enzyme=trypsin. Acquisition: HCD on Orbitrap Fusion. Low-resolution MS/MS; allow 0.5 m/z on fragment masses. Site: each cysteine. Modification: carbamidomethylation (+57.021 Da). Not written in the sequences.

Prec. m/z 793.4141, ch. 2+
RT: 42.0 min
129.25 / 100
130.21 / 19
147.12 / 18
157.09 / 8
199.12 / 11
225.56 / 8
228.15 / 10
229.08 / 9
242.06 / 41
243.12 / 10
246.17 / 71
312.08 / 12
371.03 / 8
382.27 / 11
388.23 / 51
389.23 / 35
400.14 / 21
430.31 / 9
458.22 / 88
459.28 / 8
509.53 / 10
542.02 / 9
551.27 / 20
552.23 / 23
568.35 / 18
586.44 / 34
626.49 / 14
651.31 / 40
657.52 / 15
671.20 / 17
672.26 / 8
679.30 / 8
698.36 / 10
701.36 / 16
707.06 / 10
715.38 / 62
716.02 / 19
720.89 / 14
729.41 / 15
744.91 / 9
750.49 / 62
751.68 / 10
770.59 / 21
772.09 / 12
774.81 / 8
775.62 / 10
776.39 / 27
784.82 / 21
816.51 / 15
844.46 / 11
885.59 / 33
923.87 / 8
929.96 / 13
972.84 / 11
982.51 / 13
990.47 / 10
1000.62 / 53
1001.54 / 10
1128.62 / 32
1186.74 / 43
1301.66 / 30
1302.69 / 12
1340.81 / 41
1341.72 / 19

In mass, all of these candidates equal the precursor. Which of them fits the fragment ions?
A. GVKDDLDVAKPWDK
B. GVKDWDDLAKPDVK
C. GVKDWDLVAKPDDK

Best fit: B
Ion types: b and y; matched: 7 for A, 19 for B and 12 for C.

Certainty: 99%
Fragment matches: 129.25 [a2], 147.12 [y1], 157.09 [b2], 228.15 [y2-H2O], 246.17 [y2], 382.27 [b4-H2O], 400.14 [b4], 458.22 [y4], 459.28 [y4 M+1], 568.35 [b5-H2O or y5-H2O], 586.44 [y5 or b5], 651.31 [y11 2+], 657.52 [y6], 701.36 [b6], 715.38 [y12 2+], 770.59 [y7], 784.82 [parent-H2O 2+], 816.51 [b7], 885.59 [y8], 982.51 [b9-H2O or y9-H2O], 1000.62 [y9], 1001.54 [y9 M+1], 1128.62 [b10], 1186.74 [y10], 1301.66 [y11], 1302.69 [y11 M+1], 1340.81 [b12], 1341.72 [b12 M+1]